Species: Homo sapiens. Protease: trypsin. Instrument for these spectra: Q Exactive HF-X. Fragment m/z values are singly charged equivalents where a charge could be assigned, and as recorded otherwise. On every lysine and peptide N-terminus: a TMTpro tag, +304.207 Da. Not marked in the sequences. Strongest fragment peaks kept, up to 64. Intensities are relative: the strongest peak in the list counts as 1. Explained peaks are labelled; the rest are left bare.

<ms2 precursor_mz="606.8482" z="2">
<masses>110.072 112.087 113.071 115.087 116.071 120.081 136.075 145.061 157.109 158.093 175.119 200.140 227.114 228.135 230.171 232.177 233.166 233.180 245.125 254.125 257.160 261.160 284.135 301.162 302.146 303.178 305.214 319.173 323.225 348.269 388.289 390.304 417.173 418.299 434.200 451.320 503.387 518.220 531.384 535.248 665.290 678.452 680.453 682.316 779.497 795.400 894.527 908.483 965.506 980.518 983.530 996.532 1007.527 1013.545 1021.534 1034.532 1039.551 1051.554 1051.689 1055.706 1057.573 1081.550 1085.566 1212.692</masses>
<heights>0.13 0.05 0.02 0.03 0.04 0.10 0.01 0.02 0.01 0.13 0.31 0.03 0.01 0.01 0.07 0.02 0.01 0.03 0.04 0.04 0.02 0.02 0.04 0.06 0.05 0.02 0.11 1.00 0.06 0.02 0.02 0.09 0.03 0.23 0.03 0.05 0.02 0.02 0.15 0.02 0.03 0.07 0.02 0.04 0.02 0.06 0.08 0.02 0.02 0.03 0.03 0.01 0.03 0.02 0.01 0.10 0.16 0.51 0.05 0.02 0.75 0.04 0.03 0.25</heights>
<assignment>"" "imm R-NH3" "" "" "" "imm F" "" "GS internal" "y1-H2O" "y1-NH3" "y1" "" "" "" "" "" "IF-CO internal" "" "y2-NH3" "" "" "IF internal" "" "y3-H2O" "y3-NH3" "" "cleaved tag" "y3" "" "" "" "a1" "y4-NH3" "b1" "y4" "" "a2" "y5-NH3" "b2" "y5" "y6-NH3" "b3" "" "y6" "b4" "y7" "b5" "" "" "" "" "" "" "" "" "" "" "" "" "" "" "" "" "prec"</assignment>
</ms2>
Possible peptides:
#1 LIFTDGSR (99%)
Modifications: only the fixed ones
Elemental formula: C48[13C]7H90N12[15N]2O16
Mass error: -1.3 ppm
Cleavages seen: 6 of 7
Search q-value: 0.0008
Observed mass: 1211.682 Da
Order not fixed by the main ion series: G6-S7